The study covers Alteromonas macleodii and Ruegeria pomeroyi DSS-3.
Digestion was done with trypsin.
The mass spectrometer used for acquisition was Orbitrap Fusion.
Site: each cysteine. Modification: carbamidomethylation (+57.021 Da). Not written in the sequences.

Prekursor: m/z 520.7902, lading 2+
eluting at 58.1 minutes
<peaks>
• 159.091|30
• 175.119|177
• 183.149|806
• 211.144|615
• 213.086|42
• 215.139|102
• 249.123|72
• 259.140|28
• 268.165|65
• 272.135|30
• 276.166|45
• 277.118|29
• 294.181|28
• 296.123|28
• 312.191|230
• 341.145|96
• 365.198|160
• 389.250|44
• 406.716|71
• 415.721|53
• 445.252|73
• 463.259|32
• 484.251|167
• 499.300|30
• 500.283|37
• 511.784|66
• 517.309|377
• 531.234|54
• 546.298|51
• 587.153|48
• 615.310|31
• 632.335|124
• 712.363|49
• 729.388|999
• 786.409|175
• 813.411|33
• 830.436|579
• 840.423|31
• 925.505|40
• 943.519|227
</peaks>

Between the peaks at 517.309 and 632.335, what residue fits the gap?
Observed difference: 115.026. Matching residue: aspartate (D). Residue mass: 115.027.

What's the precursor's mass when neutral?
The m/z less the proton mass (1.00728), all multiplied by 2, is 1039.566 Da.

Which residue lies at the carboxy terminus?
Arginine (R)

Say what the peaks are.
y1 +R: 175.12
y2 +T: 276.17
y3 +I: 389.25
y4 +Q: 517.31
y5 +D: 632.34
y6 +P: 729.39
y6^2: 365.20
y7 +T: 830.44
y7^2: 415.72
y8 +L: 943.52
b2 +PL: 211.14
b3 +T: 312.19
y2-17: 259.14
y4-18: 499.30
y4-17: 500.28
y5-17: 615.31
y6-17: 712.36
y7-17: 813.41
y7-18^2: 406.72
y8-18: 925.51
y8-18^2: 463.26
b3-18: 294.18
a2: 183.15
parent-18^2: 511.78
internal-PD: 213.09
internal-LT: 215.14
internal-PDQ: 341.15

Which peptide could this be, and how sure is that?
PLTPDQITR 0.99

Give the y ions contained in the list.
y1, y2, y3, y4, y5, y6, y7 and y8.

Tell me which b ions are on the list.
b2 and b3.

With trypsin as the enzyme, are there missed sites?
No, none.